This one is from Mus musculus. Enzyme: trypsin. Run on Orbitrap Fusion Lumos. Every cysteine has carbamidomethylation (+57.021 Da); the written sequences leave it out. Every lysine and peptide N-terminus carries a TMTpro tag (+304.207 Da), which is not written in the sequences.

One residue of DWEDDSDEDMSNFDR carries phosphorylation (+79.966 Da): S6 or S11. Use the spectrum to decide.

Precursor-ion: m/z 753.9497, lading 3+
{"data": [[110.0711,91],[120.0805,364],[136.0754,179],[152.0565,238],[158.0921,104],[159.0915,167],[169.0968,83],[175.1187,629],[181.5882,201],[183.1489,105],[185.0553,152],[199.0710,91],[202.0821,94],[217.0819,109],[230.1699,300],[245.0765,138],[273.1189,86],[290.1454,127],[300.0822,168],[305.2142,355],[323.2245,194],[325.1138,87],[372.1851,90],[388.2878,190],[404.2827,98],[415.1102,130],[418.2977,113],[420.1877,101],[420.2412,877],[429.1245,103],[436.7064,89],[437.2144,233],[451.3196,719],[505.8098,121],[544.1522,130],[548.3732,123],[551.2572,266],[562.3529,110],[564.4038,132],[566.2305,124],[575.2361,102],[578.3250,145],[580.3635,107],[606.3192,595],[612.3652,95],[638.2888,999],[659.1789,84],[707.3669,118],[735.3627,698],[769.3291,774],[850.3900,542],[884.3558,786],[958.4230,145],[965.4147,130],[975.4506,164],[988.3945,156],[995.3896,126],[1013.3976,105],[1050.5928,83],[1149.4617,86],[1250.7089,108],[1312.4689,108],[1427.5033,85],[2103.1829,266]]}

S6, not S11, is consistent with y5 at 638.2888, y6 at 769.3291 and y7 at 884.3558. Assigned site S6: DWEDDS[Phospho]DEDMSNFDR.

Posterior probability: 0.99
Peak identities: 175.1187 [y1] | 290.1454 [y2] | 437.2144 [y3] | 551.2572 [y4] | 638.2888 [y5] | 769.3291 [y6] | 884.3558 [y7] | 1013.3976 [y8] | 420.2412 [b1] | 606.3192 [b2] | 735.3627 [b3] | 850.3900 [b4] | 965.4147 [b5] | 158.0921 [y1-NH3] | 273.1189 [y2-NH3] | 420.1877 [y3-NH3] | 995.3896 [y8-H2O] | 1312.4689 [y11-H3PO4] | 1427.5033 [y12-H3PO4] | 1149.4617 [b7-H3PO4] | 578.3250 [a2] | 707.3669 [a3] | 202.0821 [internal SN] | 217.0819 [internal ED-CO] | 245.0765 [internal ED] | 120.0805 [imm F] | 159.0915 [imm W] | 305.2142 [tag ion]